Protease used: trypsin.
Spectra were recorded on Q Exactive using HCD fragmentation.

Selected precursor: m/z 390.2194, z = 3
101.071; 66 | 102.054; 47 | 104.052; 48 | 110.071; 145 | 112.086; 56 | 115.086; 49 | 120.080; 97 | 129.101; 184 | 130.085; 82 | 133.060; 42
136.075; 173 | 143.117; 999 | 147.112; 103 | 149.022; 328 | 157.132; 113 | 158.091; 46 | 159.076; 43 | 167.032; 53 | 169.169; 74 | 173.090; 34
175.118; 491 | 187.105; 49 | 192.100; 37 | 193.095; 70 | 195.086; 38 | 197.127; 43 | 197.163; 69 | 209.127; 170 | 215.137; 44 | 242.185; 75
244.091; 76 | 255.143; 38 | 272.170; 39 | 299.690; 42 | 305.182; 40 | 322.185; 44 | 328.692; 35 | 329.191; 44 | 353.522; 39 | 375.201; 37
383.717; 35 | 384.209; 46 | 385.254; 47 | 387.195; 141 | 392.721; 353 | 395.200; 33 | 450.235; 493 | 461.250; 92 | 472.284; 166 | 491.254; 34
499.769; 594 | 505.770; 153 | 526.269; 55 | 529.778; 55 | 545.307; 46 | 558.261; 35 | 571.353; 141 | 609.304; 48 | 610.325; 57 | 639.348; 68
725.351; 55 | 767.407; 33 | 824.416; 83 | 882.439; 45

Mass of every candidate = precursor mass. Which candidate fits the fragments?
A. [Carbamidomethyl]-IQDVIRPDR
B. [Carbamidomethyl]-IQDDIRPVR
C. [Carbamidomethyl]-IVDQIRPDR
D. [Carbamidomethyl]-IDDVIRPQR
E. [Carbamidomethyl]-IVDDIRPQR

Answer: C, [Carbamidomethyl]-IVDQIRPDR. Matches among the b and y ions: 4 for A, 2 for B, 6 for C, 2 for D and 4 for E.

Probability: 90%
Peak identities: 175.118 y(1) +R; 387.195 y(3) +PD; 328.692 y(5)^2 +IR; 392.721 y(6)^2 +Q; 450.235 y(7)^2 +D; 499.769 y(8)^2 +V; 158.091 y(1)-17; 526.269 y(4)-17; 639.348 y(5)-17; 767.407 y(6)-17; 383.717 y(6)-18^2; 882.439 y(7)-17; 491.254 y(8)-17^2; 143.117 a(1); 242.185 a(2); 384.209 precursor-18^3; 244.091 internal-DQ; 101.071 imm(Q); 112.086 imm(R-17)